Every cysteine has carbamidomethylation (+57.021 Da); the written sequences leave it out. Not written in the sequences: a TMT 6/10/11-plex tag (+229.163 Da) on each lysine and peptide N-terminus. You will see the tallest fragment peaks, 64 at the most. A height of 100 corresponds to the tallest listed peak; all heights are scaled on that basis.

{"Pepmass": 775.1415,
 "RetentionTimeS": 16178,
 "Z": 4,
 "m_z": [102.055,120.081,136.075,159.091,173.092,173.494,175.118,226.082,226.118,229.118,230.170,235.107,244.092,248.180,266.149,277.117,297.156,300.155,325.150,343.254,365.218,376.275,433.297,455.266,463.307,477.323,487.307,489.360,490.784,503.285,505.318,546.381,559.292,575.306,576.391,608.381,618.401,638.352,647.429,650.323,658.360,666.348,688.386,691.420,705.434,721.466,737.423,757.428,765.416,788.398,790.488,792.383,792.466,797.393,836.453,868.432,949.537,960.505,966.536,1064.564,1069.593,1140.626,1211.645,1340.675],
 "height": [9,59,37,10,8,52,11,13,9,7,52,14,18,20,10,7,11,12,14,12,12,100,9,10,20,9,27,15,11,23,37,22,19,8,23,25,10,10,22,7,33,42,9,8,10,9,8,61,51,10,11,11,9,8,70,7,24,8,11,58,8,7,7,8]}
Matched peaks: 836.453 -> b5; 120.081 -> immonium F; 1064.564 -> b7; 230.170 -> intact tag; 765.416 -> b4; 666.348 -> b3; 136.075 -> immonium Y; 949.537 -> b6; 503.285 -> b2; 463.307 -> y2; 343.254 -> b1; 300.155 -> internal ALD; 966.536 -> y7; 705.434 -> y4; 638.352 -> a3; 102.055 -> immonium E; 792.466 -> y5; 737.423 -> a4; 1340.675 -> b9
Best candidate: LCYVALDFENEM(+15.99)ATAASSSSLEKS - 0.90
Elemental formula: C127[13C]8H215N29[15N]2O47S2; Calculated monoisotopic mass: 3096.5037 Da; Backbone bonds with an ion: 12 of 23; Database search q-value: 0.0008; Cleavage: one end was not made by the enzyme; Order taken from the database: F8-E9, N10-S17, L21-E22, K23-S24

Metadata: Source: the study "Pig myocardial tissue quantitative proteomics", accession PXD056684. Sample species: Sus scrofa domesticus. Sample conditions: strain: Large White; material: myocardial tissue. Digestion protease: trypsin. These are HCD spectra acquired on Orbitrap Fusion.